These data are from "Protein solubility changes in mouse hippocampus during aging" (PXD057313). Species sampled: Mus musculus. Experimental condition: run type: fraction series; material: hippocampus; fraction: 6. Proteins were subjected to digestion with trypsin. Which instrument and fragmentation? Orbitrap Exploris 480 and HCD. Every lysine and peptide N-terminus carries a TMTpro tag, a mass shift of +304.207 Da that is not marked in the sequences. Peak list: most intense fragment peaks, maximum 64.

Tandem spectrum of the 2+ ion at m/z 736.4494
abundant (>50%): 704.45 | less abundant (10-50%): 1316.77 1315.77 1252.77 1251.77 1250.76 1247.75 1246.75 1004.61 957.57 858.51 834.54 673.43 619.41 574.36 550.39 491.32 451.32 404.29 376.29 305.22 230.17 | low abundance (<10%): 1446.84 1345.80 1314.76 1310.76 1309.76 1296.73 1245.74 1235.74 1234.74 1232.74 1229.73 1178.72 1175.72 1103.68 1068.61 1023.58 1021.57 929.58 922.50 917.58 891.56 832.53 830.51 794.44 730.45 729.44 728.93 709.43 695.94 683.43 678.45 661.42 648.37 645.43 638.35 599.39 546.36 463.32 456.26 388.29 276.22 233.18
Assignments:
  451.32 y1 +K
  550.39 y2 +V
  678.45 y3 +Q
  834.54 y5 +VG
  1068.61 y7 +SM(ox)
  404.29 b1 +V
  491.32 b2 +S
  638.35 b3 +M(ox)
  794.44 b5 +VG
  922.50 b6 +Q
  1021.57 b7 +V
  661.42 y3-NH3
  917.58 y6-CH4SO
  1004.61 y7-CH4SO
  574.36 b3-CH4SO
  673.43 b4-CH4SO
  730.45 b5-CH4SO
  858.51 b6-CH4SO
  957.57 b7-CH4SO
  376.29 a1
  463.32 a2
  704.45 p-CH4SO^2+
  305.22 intact tag
Proposed peptides:
1) VSM(ox)VGQVK 99%
Chemical formula: C52[13C]14H116N12[15N]4O18S | Theoretical neutral mass: 1470.8725 Da | Precursor mass error: +8.0 ppm | Share of listed intensity explained: 53% | Bond coverage: 6 of 7 | Observed mass: 1470.884 Da